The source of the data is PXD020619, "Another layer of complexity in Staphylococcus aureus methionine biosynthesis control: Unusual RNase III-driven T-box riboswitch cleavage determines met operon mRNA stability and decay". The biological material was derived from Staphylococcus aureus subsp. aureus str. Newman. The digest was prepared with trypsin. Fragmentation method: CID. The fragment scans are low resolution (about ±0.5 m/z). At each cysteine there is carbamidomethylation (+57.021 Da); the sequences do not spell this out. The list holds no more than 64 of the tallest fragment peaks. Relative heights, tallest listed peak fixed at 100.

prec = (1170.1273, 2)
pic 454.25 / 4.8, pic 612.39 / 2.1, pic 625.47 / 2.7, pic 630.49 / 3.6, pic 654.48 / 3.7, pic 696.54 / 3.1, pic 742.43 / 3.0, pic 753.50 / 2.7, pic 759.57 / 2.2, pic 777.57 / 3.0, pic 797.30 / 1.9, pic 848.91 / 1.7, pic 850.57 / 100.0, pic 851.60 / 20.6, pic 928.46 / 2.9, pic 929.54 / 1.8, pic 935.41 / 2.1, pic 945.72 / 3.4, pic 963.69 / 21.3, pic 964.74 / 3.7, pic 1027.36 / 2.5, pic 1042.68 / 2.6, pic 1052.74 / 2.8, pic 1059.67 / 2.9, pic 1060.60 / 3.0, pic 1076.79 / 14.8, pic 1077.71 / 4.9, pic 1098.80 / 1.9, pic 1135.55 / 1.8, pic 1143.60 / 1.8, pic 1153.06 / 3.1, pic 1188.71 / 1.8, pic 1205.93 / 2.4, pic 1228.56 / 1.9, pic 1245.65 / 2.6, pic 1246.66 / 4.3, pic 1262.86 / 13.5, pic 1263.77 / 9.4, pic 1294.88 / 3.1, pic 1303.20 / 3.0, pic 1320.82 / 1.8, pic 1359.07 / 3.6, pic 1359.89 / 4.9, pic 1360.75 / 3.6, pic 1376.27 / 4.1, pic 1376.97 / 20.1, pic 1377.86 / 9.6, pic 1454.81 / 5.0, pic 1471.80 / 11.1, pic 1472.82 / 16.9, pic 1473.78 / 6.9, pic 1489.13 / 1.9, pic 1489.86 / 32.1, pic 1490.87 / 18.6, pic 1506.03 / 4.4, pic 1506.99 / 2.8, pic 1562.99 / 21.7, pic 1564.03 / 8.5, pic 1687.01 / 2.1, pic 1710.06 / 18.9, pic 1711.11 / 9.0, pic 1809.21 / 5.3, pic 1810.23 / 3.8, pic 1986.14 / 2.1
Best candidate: IGMTQVFGENGELIPVTVVEAK(+8.01)
Confidence in the match: high
Modifications: a heavy SILAC label on K22; Error: +2.8 ppm; Share of listed intensity explained: 80%; Protein match: Large ribosomal subunit protein uL3 (rplC, A6QJ92); Location: 10-31; Residues whose order the peaks leave open: I1-Q5, P15-V16, T17-V18, V19-K22
Annotated peaks:
pic 454.25 / 4.8 y4, pic 612.39 / 2.1 b6-H2O, pic 625.47 / 2.7 ?, pic 630.49 / 3.6 b6, pic 654.48 / 3.7 y6, pic 696.54 / 3.1 ?, pic 742.43 / 3.0 ?, pic 753.50 / 2.7 ?, pic 759.57 / 2.2 b7-H2O, pic 777.57 / 3.0 b7, pic 797.30 / 1.9 ?, pic 848.91 / 1.7 ?, pic 850.57 / 100.0 y8, pic 851.60 / 20.6 y8 isotope, pic 928.46 / 2.9 ?, pic 929.54 / 1.8 ?, pic 935.41 / 2.1 ?, pic 945.72 / 3.4 ?, pic 963.69 / 21.3 y9 or b9, pic 964.74 / 3.7 ?, pic 1027.36 / 2.5 ?, pic 1042.68 / 2.6 ?, pic 1052.74 / 2.8 ?, pic 1059.67 / 2.9 b10-H2O, pic 1060.60 / 3.0 b10-NH3, pic 1076.79 / 14.8 y10, pic 1077.71 / 4.9 ?, pic 1098.80 / 1.9 ?, pic 1135.55 / 1.8 ?, pic 1143.60 / 1.8 ?, pic 1153.06 / 3.1 ?, pic 1188.71 / 1.8 ?, pic 1205.93 / 2.4 y11, pic 1228.56 / 1.9 ?, pic 1245.65 / 2.6 b12-H2O, pic 1246.66 / 4.3 b12-NH3, pic 1262.86 / 13.5 y12, pic 1263.77 / 9.4 ?, pic 1294.88 / 3.1 ?, pic 1303.20 / 3.0 ?, pic 1320.82 / 1.8 ?, pic 1359.07 / 3.6 ?, pic 1359.89 / 4.9 ?, pic 1360.75 / 3.6 ?, pic 1376.27 / 4.1 ?, pic 1376.97 / 20.1 y13, pic 1377.86 / 9.6 y13 isotope, pic 1454.81 / 5.0 ?, pic 1471.80 / 11.1 b14-H2O, pic 1472.82 / 16.9 b14-NH3, pic 1473.78 / 6.9 b14-NH3 isotope, pic 1489.13 / 1.9 ?, pic 1489.86 / 32.1 b14, pic 1490.87 / 18.6 b14 isotope, pic 1506.03 / 4.4 y14, pic 1506.99 / 2.8 y14 isotope, pic 1562.99 / 21.7 y15, pic 1564.03 / 8.5 y15 isotope, pic 1687.01 / 2.1 ?, pic 1710.06 / 18.9 y16, pic 1711.11 / 9.0 y16 isotope, pic 1809.21 / 5.3 y17, pic 1810.23 / 3.8 y17 isotope, pic 1986.14 / 2.1 ?